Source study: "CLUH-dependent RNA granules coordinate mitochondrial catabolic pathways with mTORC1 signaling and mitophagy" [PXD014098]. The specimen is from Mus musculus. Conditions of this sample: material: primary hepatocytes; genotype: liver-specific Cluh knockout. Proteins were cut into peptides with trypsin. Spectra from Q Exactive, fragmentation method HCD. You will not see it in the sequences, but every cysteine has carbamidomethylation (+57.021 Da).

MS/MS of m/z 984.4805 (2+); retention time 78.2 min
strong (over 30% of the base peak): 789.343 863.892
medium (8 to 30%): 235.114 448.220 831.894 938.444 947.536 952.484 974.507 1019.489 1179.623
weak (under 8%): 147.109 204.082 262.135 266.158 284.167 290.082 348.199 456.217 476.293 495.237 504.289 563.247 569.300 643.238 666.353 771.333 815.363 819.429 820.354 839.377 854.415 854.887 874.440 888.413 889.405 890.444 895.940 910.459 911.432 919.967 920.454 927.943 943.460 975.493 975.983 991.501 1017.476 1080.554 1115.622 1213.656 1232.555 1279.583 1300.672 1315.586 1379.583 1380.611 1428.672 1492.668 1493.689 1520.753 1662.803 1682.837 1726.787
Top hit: IKPHLM(+15.99)SQEVPEDWDK
Conf.: 99%
Alternatives: -
Chemical formula: C87H134N22O28S
Theoretical neutral mass: 1966.9459 Da
Error: +0.3 ppm
Backbone bonds with an ion: 11 of 15
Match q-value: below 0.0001
Observed mass: 1966.946 Da
Order not fixed by the main ion series: S7-E9, P11-E12, W14-D15
Peak assignments: 448.220 = y3, 563.247 = y4, 789.343 = y6, 888.413 = y7, 1232.555 = y10, 1379.583 = y11, 1492.668 = y12, 815.363 = y13^2, 1726.787 = y14, 863.892 = y14^2, 927.943 = y15^2, 1080.554 = b9, 1179.623 = b10, 1520.753 = b13, 911.432 = b15^2, 771.333 = y6-H2O, 1315.586 = y11-CH4SO, 1428.672 = y12-CH4SO, 831.894 = y14-CH4SO^2, 854.887 = y14-H2O^2, 895.940 = y15-CH4SO^2, 1115.622 = b10-CH4SO, 952.484 = precursor-CH4SO^2, 495.237 = int PHLM(+15.99), 643.238 = int PEDWD